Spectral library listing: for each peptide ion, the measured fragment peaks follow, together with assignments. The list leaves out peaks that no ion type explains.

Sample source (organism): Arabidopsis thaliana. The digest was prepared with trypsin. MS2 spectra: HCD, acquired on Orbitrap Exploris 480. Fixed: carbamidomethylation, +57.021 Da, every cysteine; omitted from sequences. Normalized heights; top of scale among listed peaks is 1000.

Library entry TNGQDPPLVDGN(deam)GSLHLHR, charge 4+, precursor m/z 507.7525
175.119;1000 [y1]
516.209;766 [b5]
312.180;629 [y2]
562.327;619 [y4]
553.777;574 [y10^2+]
496.260;552 [y9^2+]
425.264;526 [y3]
216.099;468 [b2]
613.265;412 [b6]
410.236;346 [y7^2+]
498.197;331 [b5-H2O]
499.192;293 [b5-NH3]
820.467;289 [y7 isotope]
819.458;284 [y7]
603.311;216 [y11^2+]
823.405;210 [b8]
710.323;208 [b7]
Conf.: highly likely